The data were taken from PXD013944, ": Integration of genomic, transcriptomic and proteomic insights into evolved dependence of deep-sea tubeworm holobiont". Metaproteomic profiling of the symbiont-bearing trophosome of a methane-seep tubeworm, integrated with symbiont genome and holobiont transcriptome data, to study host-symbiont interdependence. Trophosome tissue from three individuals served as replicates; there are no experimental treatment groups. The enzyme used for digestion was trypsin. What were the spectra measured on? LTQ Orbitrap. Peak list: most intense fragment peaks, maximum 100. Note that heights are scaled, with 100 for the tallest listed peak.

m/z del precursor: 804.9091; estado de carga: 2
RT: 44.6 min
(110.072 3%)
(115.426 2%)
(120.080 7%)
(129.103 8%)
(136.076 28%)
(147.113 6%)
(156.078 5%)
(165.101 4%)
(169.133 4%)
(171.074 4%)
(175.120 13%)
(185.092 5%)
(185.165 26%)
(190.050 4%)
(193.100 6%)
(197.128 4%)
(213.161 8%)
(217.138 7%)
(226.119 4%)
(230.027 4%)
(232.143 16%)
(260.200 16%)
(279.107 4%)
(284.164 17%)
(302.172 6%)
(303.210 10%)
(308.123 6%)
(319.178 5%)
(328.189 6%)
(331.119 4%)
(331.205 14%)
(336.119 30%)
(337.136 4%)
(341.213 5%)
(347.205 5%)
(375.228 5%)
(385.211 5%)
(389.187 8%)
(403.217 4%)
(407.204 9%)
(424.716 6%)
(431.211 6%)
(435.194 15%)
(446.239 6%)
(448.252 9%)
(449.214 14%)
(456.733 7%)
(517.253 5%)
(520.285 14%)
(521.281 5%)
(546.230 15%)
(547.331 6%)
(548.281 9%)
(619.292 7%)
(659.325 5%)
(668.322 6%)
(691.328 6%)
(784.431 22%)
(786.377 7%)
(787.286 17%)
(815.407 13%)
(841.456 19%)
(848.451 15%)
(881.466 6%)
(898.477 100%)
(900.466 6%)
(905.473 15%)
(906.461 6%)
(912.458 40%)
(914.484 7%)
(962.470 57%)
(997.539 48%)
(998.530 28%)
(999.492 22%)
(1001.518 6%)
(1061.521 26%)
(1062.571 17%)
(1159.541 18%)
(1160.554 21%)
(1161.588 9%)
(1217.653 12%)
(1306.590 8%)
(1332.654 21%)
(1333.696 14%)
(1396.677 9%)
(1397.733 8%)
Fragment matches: 175.120 (y1); 347.205 (y3); 448.252 (y4); 547.331 (y5); 848.451 (y8); 424.716 (y8++); 905.473 (y9); 962.470 (y10); 1061.521 (y11); 1396.677 (y14); 213.161 (b2); 328.189 (b3); 385.211 (b4); 548.281 (b5); 1161.588 (b12); 784.431 (y8-CH4SO); 841.456 (y9-CH4SO); 898.477 (y10-CH4SO); 1332.654 (y14-CH4SO); 185.165 (a2); 136.076 (imm Y)
Candidate: LVDGYVGGPGM[Oxidation]VTTAR
Estimated confidence: fairly confident
Share of listed intensity explained: 39% | Bond coverage: 11 of 15 | Neutral mass: 1607.804 Da | Residues whose order the peaks leave open: L1-V2, P9-M11, T14-A15